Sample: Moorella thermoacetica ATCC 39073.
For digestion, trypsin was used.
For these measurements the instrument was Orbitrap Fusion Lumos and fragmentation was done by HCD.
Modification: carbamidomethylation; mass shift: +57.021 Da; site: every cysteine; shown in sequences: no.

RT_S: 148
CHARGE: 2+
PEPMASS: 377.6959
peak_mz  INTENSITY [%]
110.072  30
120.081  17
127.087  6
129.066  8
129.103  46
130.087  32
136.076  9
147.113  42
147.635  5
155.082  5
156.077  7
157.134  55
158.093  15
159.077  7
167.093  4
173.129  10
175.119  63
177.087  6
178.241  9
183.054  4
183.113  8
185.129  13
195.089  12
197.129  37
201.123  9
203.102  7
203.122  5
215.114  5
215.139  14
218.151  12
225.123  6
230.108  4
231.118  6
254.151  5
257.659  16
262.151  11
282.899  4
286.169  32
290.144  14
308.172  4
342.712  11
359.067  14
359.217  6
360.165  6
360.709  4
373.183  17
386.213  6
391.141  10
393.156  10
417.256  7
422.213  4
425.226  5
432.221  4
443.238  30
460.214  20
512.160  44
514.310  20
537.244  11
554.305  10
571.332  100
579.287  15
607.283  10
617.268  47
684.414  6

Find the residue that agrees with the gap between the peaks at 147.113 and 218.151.
The peaks are 71.038 apart, matching alanine (A) with residue mass 71.037.

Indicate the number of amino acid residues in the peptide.
The peptide has 7 residues.

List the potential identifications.
- HGLNDAK - 98%

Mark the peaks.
{"147.113": "y1", "218.151": "y2", "195.089": "b2", "308.172": "b3", "422.213": "b4", "537.244": "b5", "129.103": "y1-H2O", "130.087": "y1-NH3", "201.123": "y2-NH3", "167.093": "a2", "110.072": "Imm-H"}
Probable co-eluting peptide: ALGPNRK [z=2] - b2 185.129, y3 417.256, y4 514.310, y5 571.332, y6 684.414